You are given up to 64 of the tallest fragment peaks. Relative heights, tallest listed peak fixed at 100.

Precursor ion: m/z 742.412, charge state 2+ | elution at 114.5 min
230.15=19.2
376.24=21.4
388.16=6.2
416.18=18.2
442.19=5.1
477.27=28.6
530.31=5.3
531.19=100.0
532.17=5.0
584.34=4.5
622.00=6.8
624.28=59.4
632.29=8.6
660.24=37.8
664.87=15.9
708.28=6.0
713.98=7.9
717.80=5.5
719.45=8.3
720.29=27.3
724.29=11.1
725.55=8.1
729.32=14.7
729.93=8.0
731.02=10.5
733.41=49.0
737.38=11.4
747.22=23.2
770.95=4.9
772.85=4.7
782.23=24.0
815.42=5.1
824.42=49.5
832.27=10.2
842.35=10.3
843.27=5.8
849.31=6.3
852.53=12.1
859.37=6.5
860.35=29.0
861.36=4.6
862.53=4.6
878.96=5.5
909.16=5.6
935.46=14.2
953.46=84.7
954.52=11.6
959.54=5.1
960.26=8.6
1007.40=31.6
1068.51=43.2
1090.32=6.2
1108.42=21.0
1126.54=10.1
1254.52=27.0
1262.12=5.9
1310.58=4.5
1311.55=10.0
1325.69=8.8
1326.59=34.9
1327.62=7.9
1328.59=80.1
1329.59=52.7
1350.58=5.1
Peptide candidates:
#1 [+229.1629]-WDESIFTK[+229.1629] (0.99)
Mods: a TMT 6/10/11-plex tag on the N-terminus and a TMT 6/10/11-plex tag on K8; Calculated mass: 1482.8124 Da; Explained intensity: 61%; Bond coverage: 7 of 7; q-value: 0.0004; Protein: Tetraspanin-14 (TSPAN14, Q8NG11)
Ion assignments: 531.19: b2, 953.46: y6, 624.28: y3, 824.42: y5, 733.41: precursor-18(2+), 1068.51: y7, 660.24: b3, 1007.40: b6, 860.35: b5, 477.27: y2, 720.29: y4-17, 747.22: b4, 376.24: y1, 1108.42: b7, 416.18: b1, 729.32: b4-18, 935.46: y6-18, 954.52: y6+i, 737.38: y4, 842.35: b5-18, 632.29: a3, 719.45: y4-18, 1090.32: b7-18, 388.16: a1, 843.27: b5-18+i, 532.17: b2+i, 861.36: b5+i

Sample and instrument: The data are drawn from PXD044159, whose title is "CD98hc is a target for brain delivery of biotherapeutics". The sample was obtained from Homo sapiens. enzyme=trypsin. Fragment spectra were generated by CID and measured on Orbitrap Fusion. Fragment masses are of low resolution, good to about 0.5 m/z.